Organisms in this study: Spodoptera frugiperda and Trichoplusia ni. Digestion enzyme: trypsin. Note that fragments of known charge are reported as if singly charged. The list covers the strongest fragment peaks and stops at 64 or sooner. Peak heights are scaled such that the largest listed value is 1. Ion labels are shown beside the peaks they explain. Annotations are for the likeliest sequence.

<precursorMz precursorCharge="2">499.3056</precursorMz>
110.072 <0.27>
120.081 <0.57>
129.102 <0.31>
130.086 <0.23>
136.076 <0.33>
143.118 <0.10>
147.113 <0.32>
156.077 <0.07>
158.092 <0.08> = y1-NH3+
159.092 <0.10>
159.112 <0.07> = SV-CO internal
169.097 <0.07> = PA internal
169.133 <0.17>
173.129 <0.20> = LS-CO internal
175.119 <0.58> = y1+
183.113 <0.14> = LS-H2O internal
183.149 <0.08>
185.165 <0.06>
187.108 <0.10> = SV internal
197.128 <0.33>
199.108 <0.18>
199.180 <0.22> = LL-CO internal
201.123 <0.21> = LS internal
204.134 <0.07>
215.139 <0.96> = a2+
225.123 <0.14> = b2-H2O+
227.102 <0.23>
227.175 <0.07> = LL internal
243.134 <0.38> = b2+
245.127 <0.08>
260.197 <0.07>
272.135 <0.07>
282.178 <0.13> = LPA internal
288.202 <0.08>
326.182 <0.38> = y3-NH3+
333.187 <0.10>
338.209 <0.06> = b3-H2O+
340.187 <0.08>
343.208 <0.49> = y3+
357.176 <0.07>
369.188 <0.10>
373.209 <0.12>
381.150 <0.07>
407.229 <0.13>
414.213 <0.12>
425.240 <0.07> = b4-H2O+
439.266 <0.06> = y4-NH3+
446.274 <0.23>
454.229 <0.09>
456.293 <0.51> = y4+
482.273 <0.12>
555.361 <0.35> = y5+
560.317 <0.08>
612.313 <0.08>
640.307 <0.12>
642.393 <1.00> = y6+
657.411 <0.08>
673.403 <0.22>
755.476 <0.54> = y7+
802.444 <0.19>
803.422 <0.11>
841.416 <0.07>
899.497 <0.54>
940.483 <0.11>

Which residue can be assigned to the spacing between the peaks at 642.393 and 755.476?
Gap 113.083: leucine or isoleucine (L/I), residue mass 113.084.

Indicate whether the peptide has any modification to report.
No, nothing to report.

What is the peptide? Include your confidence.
{"ELLSVLPAR": "99%"}